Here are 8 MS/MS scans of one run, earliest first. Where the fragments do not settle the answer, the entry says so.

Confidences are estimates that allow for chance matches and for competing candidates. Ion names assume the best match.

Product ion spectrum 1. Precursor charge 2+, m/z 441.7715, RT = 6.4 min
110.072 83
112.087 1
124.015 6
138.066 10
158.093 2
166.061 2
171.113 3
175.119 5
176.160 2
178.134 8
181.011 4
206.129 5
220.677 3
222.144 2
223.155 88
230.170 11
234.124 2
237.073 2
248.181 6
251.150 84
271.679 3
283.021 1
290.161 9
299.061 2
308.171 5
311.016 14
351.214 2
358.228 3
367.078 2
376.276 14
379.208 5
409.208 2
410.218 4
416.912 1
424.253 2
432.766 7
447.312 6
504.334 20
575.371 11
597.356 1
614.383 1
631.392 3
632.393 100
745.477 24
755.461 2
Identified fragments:
376.276 → y1 +K[TMT6plex]
447.312 → y2 +A
504.334 → y3 +G
575.371 → y4 +A
632.393 → y5 +G
745.477 → y6 +L
251.150 → b2 +HL
308.171 → b3 +G
379.208 → b4 +A
290.161 → b3-H2O
223.155 → a2
351.214 → a4
432.766 → prec-H2O++
171.113 → int. LG
110.072 → immonium H
230.170 → intact tag
Peptide: HLGAGAK[TMT6plex] (0.99)
Cleavages seen: 6 of 6
Taxon: Oceanidesulfovibrio marinus
Neutral mass: 881.528 Da
Stretches of unproven order: none

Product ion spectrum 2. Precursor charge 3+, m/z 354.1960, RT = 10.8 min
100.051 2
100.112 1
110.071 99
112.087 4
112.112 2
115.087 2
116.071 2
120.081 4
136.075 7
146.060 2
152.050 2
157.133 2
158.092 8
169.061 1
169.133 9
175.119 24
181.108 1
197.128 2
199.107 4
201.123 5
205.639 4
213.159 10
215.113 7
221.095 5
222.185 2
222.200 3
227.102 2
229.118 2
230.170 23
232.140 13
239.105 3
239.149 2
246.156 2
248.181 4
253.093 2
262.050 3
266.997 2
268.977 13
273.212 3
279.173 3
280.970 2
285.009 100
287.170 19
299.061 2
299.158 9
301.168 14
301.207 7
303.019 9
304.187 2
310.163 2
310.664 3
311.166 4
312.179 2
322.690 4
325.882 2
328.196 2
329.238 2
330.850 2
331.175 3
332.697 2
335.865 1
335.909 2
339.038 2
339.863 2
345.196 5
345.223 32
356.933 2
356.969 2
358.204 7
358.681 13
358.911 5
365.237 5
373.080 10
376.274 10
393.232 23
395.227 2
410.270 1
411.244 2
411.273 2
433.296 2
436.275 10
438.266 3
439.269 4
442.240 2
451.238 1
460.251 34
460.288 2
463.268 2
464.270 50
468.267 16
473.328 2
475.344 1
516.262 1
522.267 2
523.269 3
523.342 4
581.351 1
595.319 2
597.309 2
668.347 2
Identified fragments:
175.119 → y1 +R
232.140 → y2 +G
345.223 → y3 +L
460.251 → y4 +D
597.309 → y5 +H
299.158 → y5++
668.347 → y6 +A
393.232 → b1 +[TMT6plex]-Y
464.270 → b2 +A
301.168 → b3++ +H
358.681 → b4++ +D
158.092 → y1-NH3
215.113 → y2-NH3
328.196 → y3-NH3
442.240 → y4-H2O
365.237 → a1
436.275 → a2
201.123 → int. DL-CO
229.118 → int. DL
253.093 → int. HD
110.071 → immonium H
112.087 → immonium R-NH3
136.075 → immonium Y
230.170 → intact tag
Peptide: [TMT6plex]-YAHDLGR (0.99)
Cleavages seen: 6 of 6
Taxon: Oceanidesulfovibrio marinus
Neutral mass: 1059.566 Da
Stretches of unproven order: none

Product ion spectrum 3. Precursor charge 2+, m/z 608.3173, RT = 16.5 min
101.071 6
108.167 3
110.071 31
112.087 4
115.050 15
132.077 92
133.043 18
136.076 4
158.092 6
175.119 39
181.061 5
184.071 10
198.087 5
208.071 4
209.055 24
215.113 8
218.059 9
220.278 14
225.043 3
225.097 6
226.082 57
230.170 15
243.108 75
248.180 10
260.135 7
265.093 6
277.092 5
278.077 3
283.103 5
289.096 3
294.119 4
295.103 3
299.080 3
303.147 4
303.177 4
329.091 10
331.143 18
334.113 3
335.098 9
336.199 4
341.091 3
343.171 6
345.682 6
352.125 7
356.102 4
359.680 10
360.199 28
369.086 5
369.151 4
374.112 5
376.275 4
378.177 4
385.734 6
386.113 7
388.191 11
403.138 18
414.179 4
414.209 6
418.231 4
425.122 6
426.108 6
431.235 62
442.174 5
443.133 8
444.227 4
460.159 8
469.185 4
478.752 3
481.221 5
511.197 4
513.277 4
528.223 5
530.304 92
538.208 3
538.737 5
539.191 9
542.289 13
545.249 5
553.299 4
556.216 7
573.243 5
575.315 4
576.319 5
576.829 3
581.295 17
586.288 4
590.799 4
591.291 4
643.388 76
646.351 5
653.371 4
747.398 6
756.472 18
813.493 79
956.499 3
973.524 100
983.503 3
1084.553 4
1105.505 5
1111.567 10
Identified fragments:
175.119 → y1 +R
303.177 → y2 +Q
360.199 → y3 +G
431.235 → y4 +A
530.304 → y5 +V
643.388 → y6 +I
756.472 → y7 +L
813.493 → y8 +G
973.524 → y9 +C[Carbamidomethyl]
243.108 → b2 +NQ
403.138 → b3 +C[Carbamidomethyl]
460.159 → b4 +G
573.243 → b5 +L
158.092 → y1-NH3
343.171 → y3-NH3
414.209 → y4-NH3
513.277 → y5-NH3
956.499 → y9-NH3
478.752 → y9-NH3++
1084.553 → y10-NH3
225.097 → b2-H2O
226.082 → b2-NH3
386.113 → b3-NH3
443.133 → b4-NH3
556.216 → b5-NH3
215.113 → a2
545.249 → a5
218.059 → int. C[Carbamidomethyl]G
289.096 → int. QC[Carbamidomethyl]
331.143 → int. C[Carbamidomethyl]GL
444.227 → int. C[Carbamidomethyl]GLI
101.071 → immonium Q
112.087 → immonium R-NH3
133.043 → immonium C(cam)
Peptide: NQC[Carbamidomethyl]GLIVAGQR (0.99)
Cleavages seen: 9 of 10
Neutral mass: 1214.620 Da
Stretches of unproven order: N1-Q2

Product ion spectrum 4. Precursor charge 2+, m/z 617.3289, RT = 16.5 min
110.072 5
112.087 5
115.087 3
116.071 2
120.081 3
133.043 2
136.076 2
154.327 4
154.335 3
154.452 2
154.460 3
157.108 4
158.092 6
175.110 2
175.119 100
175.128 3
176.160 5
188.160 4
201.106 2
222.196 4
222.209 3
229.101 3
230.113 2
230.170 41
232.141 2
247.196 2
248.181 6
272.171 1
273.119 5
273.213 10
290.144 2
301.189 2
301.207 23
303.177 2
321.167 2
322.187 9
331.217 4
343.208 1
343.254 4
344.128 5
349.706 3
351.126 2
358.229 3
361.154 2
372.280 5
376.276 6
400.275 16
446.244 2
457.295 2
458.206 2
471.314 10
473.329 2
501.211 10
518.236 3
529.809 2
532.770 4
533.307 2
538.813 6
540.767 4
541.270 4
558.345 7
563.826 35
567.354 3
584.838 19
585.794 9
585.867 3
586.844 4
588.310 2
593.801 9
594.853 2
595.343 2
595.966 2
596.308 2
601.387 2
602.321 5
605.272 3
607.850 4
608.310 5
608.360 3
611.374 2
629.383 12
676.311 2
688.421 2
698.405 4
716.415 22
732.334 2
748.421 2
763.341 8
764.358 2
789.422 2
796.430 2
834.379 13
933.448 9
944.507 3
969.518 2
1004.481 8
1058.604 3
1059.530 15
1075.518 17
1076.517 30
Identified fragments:
175.119 → y1 +R
290.144 → y2 +D
518.236 → y4 +PM
605.272 → y5 +S
676.311 → y6 +A
763.341 → y7 +S
834.379 → y8 +A
933.448 → y9 +V
301.207 → b1 +[TMT6plex]-A
400.275 → b2 +V
471.314 → b3 +A
558.345 → b4 +S
629.383 → b5 +A
716.415 → b6 +S
944.507 → b8 +PM
1059.530 → b9 +D
157.108 → y1-H2O
158.092 → y1-NH3
273.119 → y2-NH3
501.211 → y4-NH3
611.374 → b5-H2O
698.405 → b6-H2O
273.213 → a1
372.280 → a2
601.387 → a5
688.421 → a6
201.106 → int. PM-CO
229.101 → int. PM
230.113 → int. ASA
344.128 → int. PMD
112.087 → immonium R-NH3
230.170 → intact tag
Peptide: [TMT6plex]-AVASASPMDR (0.99)
Cleavages seen: 8 of 9
Taxon: Oceanidesulfovibrio marinus
Neutral mass: 1232.643 Da
Stretches of unproven order: P7-M8

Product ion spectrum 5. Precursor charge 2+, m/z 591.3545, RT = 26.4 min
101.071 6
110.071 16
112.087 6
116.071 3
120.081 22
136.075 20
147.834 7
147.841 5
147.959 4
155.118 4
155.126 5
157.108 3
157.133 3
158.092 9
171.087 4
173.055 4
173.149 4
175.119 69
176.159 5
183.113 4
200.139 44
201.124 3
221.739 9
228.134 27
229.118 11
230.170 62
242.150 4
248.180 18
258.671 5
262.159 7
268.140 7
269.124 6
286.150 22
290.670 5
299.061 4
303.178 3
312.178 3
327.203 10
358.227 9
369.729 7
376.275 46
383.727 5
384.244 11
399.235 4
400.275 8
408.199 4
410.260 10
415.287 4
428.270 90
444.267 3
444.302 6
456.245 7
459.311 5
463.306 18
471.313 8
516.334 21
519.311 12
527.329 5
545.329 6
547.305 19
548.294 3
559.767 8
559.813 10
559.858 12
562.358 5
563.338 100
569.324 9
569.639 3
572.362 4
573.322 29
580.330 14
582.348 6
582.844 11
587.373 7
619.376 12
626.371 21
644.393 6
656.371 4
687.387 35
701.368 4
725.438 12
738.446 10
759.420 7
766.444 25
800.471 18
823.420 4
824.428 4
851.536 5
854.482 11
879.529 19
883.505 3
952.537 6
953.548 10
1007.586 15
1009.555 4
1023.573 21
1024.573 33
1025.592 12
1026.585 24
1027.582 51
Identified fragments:
175.119 → y1 +R
303.178 → y2 +Q
415.287 → b2 +K[TMT6plex]G
562.358 → b3 +F
619.376 → b4 +G
766.444 → b5 +F
383.727 → b5++
879.529 → b6 +I
1007.586 → b7 +Q
157.108 → y1-H2O
158.092 → y1-NH3
286.150 → y2-NH3
399.235 → y3-NH3
545.329 → b3-NH3
738.446 → a5
851.536 → a6
582.348 → prec-H2O++
582.844 → prec-NH3++
101.071 → immonium Q
112.087 → immonium R-NH3
120.081 → immonium F
230.170 → intact tag
Peptide: K[TMT6plex]GFGFIQR (0.60); or [TMT6plex]-KGFGFIQR (0.25)
The doubt is over which residue is modified.
Taxon: Oceanidesulfovibrio marinus
Neutral mass: 1180.694 Da

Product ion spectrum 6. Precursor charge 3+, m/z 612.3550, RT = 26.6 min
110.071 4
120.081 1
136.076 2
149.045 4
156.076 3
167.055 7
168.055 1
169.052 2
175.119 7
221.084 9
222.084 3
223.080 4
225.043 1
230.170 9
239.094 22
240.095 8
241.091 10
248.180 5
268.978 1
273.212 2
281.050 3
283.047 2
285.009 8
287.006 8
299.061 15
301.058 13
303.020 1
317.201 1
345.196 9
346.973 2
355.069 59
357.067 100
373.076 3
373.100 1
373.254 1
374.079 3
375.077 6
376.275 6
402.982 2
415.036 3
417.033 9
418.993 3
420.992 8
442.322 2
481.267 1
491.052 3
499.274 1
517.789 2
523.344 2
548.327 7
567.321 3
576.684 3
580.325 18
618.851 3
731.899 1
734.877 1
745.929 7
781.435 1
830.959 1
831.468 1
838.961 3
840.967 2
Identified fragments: no ion series assigned
Peptide: no confident match
Neutral mass: 1834.043 Da

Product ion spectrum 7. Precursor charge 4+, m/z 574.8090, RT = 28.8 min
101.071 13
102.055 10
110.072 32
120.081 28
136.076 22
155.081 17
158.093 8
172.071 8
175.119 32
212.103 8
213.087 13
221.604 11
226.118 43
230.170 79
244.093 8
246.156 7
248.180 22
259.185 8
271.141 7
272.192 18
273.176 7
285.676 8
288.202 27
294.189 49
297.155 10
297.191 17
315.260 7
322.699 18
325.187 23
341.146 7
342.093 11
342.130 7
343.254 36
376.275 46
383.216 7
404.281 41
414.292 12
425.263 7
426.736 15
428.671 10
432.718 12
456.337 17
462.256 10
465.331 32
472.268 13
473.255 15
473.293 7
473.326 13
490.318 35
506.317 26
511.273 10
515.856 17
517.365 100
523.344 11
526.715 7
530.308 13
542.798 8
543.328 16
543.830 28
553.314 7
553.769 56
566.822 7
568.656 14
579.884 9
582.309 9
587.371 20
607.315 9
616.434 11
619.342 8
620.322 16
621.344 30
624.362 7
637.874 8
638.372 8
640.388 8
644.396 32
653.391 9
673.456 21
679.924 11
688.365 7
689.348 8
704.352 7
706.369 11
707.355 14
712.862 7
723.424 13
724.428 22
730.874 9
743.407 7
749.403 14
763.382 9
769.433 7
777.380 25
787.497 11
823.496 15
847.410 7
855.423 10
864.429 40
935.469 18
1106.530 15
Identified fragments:
376.275 → y1 +K[TMT6plex]
490.318 → y2 +N
587.371 → y3 +P
294.189 → y3++
644.396 → y4 +G
322.699 → y4++
473.255 → b3 +[TMT6plex]-GAN[Deamidated]
620.322 → b4 +F
707.355 → b5 +S
607.315 → b10++
712.862 → b12++ +PN
777.380 → b13++ +E
855.423 → b15++ +VG
473.293 → y2-NH3
285.676 → y3-NH3++
689.348 → b5-H2O
704.352 → b12-NH3++
341.146 → int. PNE
101.071 → immonium Q
102.055 → immonium E
110.072 → immonium H
120.081 → immonium F
230.170 → intact tag
Peptide: [TMT6plex]-GAN[Deamidated]FSLQAGHPNEVGPNK[TMT6plex] (0.85); or [TMT6plex]-GANFSLQAGHPN[Deamidated]EVGPNK[TMT6plex] (0.10)
The doubt is over which residue is modified.
Cleavages seen: 10 of 17
Neutral mass: 2295.207 Da
Stretches of unproven order: G1-N3, L6-H10, P11-N12

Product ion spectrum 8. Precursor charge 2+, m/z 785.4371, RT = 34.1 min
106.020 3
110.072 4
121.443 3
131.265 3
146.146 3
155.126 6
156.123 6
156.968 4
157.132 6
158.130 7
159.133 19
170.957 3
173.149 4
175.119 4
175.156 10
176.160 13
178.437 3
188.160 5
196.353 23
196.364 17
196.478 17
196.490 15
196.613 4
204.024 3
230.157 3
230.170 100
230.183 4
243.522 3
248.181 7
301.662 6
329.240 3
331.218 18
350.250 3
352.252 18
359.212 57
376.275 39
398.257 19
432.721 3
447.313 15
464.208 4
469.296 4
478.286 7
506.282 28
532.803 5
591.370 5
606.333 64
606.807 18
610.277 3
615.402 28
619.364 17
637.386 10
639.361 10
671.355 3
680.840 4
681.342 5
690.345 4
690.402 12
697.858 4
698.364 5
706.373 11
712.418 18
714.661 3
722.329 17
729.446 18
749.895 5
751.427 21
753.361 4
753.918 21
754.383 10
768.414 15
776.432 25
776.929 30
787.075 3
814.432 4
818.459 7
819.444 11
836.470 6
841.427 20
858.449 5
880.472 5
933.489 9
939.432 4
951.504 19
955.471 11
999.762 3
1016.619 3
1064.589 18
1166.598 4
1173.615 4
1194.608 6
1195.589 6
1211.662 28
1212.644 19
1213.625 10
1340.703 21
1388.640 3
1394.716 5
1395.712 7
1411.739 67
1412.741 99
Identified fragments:
376.275 → y1 +K[TMT6plex]
447.313 → y2 +A
615.402 → y4 +PA
729.446 → y5 +N
880.472 → y6 +E[Cation:Na]
951.504 → y7 +A
1064.589 → y8 +L
532.803 → y8++
1211.662 → y9 +F
606.333 → y9++
359.212 → b1 +[TMT6plex]-E
506.282 → b2 +F
619.364 → b3 +L
690.402 → b4 +A
841.427 → b5 +E[Cation:Na]
955.471 → b6 +N
712.418 → y5-NH3
933.489 → y7-H2O
331.218 → a1
478.286 → a2
591.370 → a3
776.432 → prec-H2O++
776.929 → prec-NH3++
230.170 → intact tag
Peptide: [TMT6plex]-EFLAENPAAK[TMT6plex] with a sodium ion in place of a proton (+21.982 Da) (unlocalised) (0.90)
Taxon: Oceanidesulfovibrio marinus
Neutral mass: 1568.860 Da

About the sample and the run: The biological material was derived from Oceanidesulfovibrio marinus. Sample details: run type: fraction series; strain: CS1; material: cells. Digestion of the proteins employed trypsin. Fragment spectra were generated by HCD and measured on Q Exactive Plus.